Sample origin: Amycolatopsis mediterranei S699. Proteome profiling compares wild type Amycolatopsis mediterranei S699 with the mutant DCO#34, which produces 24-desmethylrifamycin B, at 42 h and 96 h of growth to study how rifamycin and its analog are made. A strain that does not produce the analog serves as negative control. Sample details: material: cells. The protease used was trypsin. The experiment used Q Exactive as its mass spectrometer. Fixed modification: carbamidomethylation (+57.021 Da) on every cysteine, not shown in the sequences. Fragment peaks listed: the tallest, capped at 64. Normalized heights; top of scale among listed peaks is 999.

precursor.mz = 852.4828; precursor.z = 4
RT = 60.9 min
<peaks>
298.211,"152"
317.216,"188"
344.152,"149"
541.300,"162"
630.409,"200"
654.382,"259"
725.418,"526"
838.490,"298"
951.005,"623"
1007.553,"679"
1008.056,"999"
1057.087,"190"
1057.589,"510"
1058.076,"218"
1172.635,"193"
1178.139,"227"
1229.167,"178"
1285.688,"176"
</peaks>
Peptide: AILQDIAILTGGQVISEDVGLKLENADLSLLGK
Reliability: good
Molecular formula: C151H260N38O50 | Calculated monoisotopic mass: 3405.8971 Da | Precursor mass error: +1.5 ppm | Matched intensity: 82% | Protein match: Chaperonin GroEL (groEL, A0A9R0UDX7) | Residues: 285-317 | Residues the ladder does not order: A1-L3, Q4-D5, L9-T10, G11-Q13, S16-K22, L23-D27, L28-L30, L31-K33
Marked peaks: b3 (298.21) | y3 (317.22) | internal TGGQ (344.15) | b5 (541.30) | y6 (630.41) | b6 (654.38) | b7 (725.42) | b8 (838.49) | y18^2+ (951.01) | y19^2+ (1007.55) | y19^2+ isotope (1008.06) | y20^2+ (1057.09) | y11 (1172.64) | y23^2+ (1178.14)